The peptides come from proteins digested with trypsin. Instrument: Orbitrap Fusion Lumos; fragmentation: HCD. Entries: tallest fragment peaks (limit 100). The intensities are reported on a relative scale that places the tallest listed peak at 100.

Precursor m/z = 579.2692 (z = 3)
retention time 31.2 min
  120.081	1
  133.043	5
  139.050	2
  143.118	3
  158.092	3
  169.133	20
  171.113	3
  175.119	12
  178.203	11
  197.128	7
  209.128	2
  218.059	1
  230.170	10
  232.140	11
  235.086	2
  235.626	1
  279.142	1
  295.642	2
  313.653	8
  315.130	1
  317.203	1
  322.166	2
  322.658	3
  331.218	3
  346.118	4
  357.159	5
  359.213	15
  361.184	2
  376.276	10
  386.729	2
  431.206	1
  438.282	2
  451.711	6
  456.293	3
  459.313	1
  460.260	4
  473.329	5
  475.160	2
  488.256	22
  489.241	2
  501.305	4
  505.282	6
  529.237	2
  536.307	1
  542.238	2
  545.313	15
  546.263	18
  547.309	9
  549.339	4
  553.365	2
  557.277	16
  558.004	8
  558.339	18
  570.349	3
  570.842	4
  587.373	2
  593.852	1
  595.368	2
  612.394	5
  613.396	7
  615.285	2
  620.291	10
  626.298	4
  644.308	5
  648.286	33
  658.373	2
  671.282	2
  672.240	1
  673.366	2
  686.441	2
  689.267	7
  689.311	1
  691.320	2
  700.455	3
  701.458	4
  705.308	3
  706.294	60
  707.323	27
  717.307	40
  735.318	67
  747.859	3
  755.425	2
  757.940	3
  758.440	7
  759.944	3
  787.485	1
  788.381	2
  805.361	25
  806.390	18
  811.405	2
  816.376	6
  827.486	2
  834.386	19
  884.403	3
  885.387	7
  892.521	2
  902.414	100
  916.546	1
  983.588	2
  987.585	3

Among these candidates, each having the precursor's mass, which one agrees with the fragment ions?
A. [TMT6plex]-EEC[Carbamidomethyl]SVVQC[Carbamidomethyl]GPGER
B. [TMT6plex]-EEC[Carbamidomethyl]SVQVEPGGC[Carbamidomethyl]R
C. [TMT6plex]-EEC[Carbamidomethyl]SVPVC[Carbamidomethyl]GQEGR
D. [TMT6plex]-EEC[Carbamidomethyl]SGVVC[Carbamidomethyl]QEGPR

Candidate C. Matches (b and y ions) = 10 for A, 9 for B, 14 for C and 6 for D.

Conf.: 0.99
Ion assignments: 133.043 = immonium C(cam) | 158.092 = y1-NH3+ | 169.133 = VP-CO internal | 175.119 = y1+ | 197.128 = VP internal | 218.059 = C[Carbamidomethyl]G internal | 230.170 = whole tag | 232.140 = y2+ | 315.130 = GQE internal | 331.218 = a1+ | 346.118 = C[Carbamidomethyl]GQ internal | 357.159 = PVC[Carbamidomethyl] internal | 359.213 = b1+ | 361.184 = y3+ | 451.711 = y8++ | 460.260 = a2+ | 475.160 = C[Carbamidomethyl]GQE internal | 488.256 = b2+ | 489.241 = y4+ | 529.237 = y5-NH3+ | 542.238 = PVC[Carbamidomethyl]GQ internal | 546.263 = y5+ | 620.291 = a3+ | 648.286 = b3+ | 671.282 = PVC[Carbamidomethyl]GQE internal | 689.267 = y6-NH3+ | 706.294 = y6+ | 707.323 = a4+ | 717.307 = b4-H2O+ | 735.318 = b4+ | 805.361 = y7+ | 806.390 = a5+ | 816.376 = b5-H2O+ | 834.386 = b5+ | 884.403 = y8-H2O+ | 885.387 = y8-NH3+ | 902.414 = y8+